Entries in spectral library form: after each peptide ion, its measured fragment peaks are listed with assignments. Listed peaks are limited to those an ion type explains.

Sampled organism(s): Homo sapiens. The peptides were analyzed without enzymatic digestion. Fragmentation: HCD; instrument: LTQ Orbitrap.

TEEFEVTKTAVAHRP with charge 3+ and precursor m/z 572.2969
110.071: 15 imm(H); 120.080: 31 imm(F); 173.091: 16 int(TA);
203.102: 87 a_2; 230.148: 12 int(TK); 231.096: 75 b_2;
277.117: 15 int(EF); 360.138: 12 b_3; 406.160: 14 int(EEF);
409.228: 13 y_3; 480.266: 30 y_4; 490.783: 14 y_9(2+);
540.319: 17 y_10(2+); 579.334: 29 y_5; 604.837: 30 y_11(2+);
650.376: 18 y_6; 678.372: 41 y_12(2+); 733.888: 28 y_13-H2O(2+);
742.894: 100 y_13(2+); 751.418: 43 y_7; 807.414: 23 y_14(2+);
879.515: 20 y_8; 980.560: 25 y_9
Posterior probability: 0.99

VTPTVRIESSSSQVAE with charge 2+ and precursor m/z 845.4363
148.060: 43 y_1; 171.112: 34 int(VA); 173.128: 67 a_2;
201.123: 70 b_2; 216.097: 25 int(SQ); 219.097: 63 y_2;
318.165: 17 y_3; 637.323: 18 y_12-H2O(2+); 654.391: 16 b_6;
677.849: 24 b_13-H2O(2+); 686.854: 21 b_13(2+); 696.401: 26 int(PTVRIE);
896.516: 42 b_8; 1070.580: 18 b_10; 1157.612: 20 b_11;
1226.634: 24 b_12-H2O; 1244.646: 38 b_12; 1344.704: 31 a_13;
1372.701: 100 b_13; 1443.771: 22 a_14; 1471.767: 24 b_14;
1489.743: 46 y_14
Posterior probability: 0.99